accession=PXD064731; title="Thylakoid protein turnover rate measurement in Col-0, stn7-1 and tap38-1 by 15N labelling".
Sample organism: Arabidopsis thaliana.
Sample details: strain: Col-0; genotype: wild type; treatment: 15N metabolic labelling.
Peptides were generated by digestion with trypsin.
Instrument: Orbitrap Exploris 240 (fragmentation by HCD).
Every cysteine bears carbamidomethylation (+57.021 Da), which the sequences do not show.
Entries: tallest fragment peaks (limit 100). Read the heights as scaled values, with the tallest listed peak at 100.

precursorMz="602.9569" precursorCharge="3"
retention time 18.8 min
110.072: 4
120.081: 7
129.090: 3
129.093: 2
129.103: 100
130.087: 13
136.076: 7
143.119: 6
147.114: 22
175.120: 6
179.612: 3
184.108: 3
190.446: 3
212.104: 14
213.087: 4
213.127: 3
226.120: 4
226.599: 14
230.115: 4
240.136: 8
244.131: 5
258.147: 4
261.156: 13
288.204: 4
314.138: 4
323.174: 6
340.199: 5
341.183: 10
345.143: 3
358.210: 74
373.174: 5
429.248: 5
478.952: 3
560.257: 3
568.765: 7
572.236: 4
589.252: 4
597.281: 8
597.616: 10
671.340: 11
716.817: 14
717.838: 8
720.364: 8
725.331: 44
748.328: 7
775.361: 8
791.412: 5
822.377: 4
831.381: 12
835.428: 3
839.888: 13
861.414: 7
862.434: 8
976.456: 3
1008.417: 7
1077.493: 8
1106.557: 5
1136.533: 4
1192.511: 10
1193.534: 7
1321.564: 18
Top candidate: KEDTDIYRDPTDPNK (firm)
Modified residues: none | Chemical formula: C76H119N21O30 | Precursor mass error: +3.2 ppm | Bond coverage: 8 of 14 | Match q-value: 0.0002 | Precursor neutral mass: 1805.849 Da | Residues whose order the peaks leave open: T4-D5, I6-D9, P10-D12
Fragment matches: y1-H2O 129.10, y1-NH3 130.09, imm. Y 136.08, y1 147.11, y3²⁺ 179.61, internal PN-CO 184.11, internal PN 212.10, internal DP 213.09, b2-H2O 240.14, y2-NH3 244.13, b2 258.15, y2 261.16, internal DPT 314.14, y3-H2O 340.20, y3-NH3 341.18, y3 358.21, b3 373.17, b9-NH3²⁺ 560.26, b9²⁺ 568.77, b5 589.25, p-NH3³⁺ 597.28, p-NH3³⁺ 13C 597.62, y6 671.34, b12-NH3²⁺ 716.82, y12²⁺ 717.84, b12²⁺ 725.33, y13²⁺ 775.36, b14-NH3²⁺ 822.38, y14-NH3²⁺ 831.38, y14²⁺ 839.89, b9 1136.53